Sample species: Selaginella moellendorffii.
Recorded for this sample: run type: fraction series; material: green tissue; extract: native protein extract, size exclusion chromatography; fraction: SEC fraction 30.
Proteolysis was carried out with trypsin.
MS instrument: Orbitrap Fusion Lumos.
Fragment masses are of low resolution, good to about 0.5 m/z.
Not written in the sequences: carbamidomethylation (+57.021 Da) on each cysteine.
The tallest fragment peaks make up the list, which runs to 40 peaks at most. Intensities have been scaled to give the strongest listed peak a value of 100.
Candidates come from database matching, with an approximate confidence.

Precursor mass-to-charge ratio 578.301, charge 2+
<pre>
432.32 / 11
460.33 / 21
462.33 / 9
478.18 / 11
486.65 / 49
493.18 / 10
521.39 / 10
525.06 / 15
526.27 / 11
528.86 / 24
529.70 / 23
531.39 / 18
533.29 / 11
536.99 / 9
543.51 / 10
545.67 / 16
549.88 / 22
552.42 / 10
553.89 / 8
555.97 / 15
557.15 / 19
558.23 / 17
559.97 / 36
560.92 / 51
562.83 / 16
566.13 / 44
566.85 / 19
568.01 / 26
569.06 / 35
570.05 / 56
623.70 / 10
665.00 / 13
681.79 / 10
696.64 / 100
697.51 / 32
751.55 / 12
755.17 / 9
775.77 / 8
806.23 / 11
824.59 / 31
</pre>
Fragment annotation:
696.64  y7+
824.59  y8+
486.65  y9++
460.33  b4+
432.32  a4+
569.06  p-H2O++
697.51  y7+ 13C
Best match: IAM[Oxidation]QPPQGAAR, probability 95%
Modifications: oxidation on M3 | Intensity explained: 32% | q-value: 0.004 | Protein: ATP-dependent Clp protease proteolytic subunit (SELMODRAFT_148310, D8RMC3) | Neutral mass: 1154.587 Da | Order not fixed by the main ion series: I1-A2, P5-R11